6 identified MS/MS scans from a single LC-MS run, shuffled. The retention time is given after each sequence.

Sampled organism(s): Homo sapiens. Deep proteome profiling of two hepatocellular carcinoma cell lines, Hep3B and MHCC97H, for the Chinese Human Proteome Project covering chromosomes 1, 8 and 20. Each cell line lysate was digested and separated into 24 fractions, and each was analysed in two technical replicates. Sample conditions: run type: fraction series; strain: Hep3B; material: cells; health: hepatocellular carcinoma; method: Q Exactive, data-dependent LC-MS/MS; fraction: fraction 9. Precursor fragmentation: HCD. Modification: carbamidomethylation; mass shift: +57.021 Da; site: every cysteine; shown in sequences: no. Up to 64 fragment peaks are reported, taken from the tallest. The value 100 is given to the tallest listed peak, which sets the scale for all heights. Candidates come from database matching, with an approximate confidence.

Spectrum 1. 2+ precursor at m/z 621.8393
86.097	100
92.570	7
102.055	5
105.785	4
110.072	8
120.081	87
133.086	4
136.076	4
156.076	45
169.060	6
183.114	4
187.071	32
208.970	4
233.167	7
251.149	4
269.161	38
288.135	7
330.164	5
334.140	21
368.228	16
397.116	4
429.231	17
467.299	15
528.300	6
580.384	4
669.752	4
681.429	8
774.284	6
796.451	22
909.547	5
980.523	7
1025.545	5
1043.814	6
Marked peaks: y1 (156.076), y2 (269.161), y3 (368.228), y4 (467.299), y5 (580.384), y6 (681.429), y7 (796.451), y8 (909.547), b2 (187.071), b3 (334.140), y2-H2O (251.149), b2-H2O (169.060), a1 (102.055), int LDT (330.164), immonium L/I (86.097), immonium H (110.072), immonium F (120.081)
Call: EGFLDTLVVLH (0.99)
Eluted at 49.3 min

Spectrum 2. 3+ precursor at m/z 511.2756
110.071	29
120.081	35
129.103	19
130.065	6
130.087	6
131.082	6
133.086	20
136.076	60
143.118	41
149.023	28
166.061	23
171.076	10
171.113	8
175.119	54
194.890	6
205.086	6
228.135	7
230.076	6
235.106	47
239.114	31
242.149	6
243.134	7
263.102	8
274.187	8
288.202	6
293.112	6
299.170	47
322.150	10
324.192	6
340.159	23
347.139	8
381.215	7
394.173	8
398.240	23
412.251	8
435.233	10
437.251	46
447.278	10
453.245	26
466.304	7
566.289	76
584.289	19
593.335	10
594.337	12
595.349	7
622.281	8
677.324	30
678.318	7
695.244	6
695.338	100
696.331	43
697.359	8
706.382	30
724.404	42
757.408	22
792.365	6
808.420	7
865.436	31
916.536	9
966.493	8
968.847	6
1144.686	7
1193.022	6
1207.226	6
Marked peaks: y1 (175.119), y2 (274.187), y3 (437.251), y4 (566.289), y5 (695.338), y6 (808.420), y7 (865.436), y8 (966.493), b2 (239.114), b3 (340.159), b4 (453.245), b7 (724.404), y5-H2O (677.324), y5-NH3 (678.318), b3-H2O (322.150), b4-H2O (435.233), b7-H2O (706.382), int GL-CO (143.118), int GL (171.113), int LE (243.134), int EY (293.112), immonium H (110.071), immonium Y (136.076)
Call: THTLITGLEEYVR (0.99)
Eluted at 37.4 min

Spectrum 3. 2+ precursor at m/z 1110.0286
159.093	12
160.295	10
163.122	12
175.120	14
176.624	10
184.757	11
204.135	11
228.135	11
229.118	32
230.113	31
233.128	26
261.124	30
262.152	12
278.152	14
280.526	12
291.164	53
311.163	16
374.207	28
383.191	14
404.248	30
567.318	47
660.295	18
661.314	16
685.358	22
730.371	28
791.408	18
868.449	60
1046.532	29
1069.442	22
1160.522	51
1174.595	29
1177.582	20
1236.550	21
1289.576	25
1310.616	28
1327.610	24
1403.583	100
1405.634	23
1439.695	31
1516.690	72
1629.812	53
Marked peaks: y2 (204.135), y3 (291.164), y4 (404.248), y5 (567.318), y6 (730.371), y9 (1160.522), y10 (1289.576), y12 (1516.690), b2 (229.118), b6-H2O (685.358), int PYL (374.207), immonium W (159.093)
Call: LDTPYLLNEDWEYYLSGK (0.99)
Eluted at 53.4 min

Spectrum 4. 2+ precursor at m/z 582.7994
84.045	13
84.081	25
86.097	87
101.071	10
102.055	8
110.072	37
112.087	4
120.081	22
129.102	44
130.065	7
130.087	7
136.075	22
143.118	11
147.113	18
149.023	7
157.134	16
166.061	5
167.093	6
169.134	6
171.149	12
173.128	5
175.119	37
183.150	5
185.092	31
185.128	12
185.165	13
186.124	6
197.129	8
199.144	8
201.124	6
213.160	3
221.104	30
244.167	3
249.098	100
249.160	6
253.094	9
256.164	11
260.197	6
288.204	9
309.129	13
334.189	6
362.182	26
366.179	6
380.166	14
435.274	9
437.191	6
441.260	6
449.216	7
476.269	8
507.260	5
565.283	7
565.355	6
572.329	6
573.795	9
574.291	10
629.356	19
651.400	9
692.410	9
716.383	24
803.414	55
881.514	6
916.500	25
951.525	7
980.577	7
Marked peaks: y1 (175.119), y2 (288.204), y3 (435.274), y4 (572.329), y5 (629.356), y6 (716.383), y7 (803.414), y8 (916.500), b2 (249.098), b3 (362.182), b4 (449.216), a1 (84.045), a2 (221.104), a3 (334.189), precursor-H2O++ (573.795), precursor-NH3++ (574.291), int LS-CO (173.128), int LS (201.124), immonium L/I (86.097), immonium Q (101.071), immonium H (110.072), immonium R-NH3 (112.087), immonium F (120.081)
Call: (-17.03)-QHLSSGHFLR (0.99)
Eluted at 22.3 min

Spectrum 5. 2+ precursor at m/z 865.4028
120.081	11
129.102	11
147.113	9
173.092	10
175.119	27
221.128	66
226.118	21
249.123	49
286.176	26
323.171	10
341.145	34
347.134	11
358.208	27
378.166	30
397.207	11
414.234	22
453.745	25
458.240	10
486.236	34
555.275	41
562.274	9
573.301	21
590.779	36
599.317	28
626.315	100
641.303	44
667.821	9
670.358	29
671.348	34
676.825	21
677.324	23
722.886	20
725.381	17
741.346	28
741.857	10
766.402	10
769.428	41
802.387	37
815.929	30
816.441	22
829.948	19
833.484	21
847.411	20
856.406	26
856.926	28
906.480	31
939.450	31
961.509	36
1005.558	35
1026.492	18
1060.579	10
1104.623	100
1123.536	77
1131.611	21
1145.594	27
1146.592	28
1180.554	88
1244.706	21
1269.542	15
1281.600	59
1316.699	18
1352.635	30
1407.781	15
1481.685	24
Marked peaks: y1 (175.119), y5 (671.348), y6 (802.387), y7 (939.450), y8 (1026.492), y9 (1123.536), y9++ (562.274), y10 (1180.554), y10++ (590.779), y11 (1281.600), y11++ (641.303), y12 (1352.635), y12++ (676.825), y13 (1481.685), y13++ (741.346), b2 (249.123), b3 (378.166), y12-H2O++ (667.821), a2 (221.128), precursor-H2O++ (856.406), int AT (173.092), immonium F (120.081), y12++ M+1 (677.324)
Call: TFEATGPSHMSFYVR (0.99)
Eluted at 30.4 min

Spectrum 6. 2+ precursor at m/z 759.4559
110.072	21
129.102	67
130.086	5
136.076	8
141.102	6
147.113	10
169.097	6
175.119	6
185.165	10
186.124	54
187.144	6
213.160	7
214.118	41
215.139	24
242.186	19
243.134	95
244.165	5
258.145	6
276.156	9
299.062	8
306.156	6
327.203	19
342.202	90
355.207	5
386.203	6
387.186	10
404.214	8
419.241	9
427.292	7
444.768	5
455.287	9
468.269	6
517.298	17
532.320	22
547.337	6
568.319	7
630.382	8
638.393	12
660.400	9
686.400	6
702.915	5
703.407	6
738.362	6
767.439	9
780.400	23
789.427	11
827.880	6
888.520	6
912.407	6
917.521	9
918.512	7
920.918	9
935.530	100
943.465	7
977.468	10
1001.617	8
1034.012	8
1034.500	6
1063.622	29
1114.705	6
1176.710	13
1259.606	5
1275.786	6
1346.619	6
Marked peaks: y1 (147.113), y2 (276.156), y3 (404.214), y4 (517.298), y5 (630.382), y6 (767.439), y8 (935.530), y8++ (468.269), y9 (1063.622), y9++ (532.320), y10 (1176.710), y11 (1275.786), y11++ (638.393), y12++ (702.915), b2 (243.134), b3 (342.202), b4 (455.287), b8++ (444.768), b9 (1001.617), b10 (1114.705), b12++ (686.400), y1-H2O (129.102), y1-NH3 (130.086), y2-H2O (258.145), y3-H2O (386.203), y3-NH3 (387.186), y8-H2O (917.521), y8-NH3 (918.512), a2 (215.139), a4 (427.292), int PA-CO (141.102), int PA (169.097), int VI-CO (185.165), int VI (213.160), int IK (242.186), int PAH (306.156), int PAHI (419.241), immonium H (110.072)
Call: LEVIKPAHILQEK (0.99)
Eluted at 25.5 min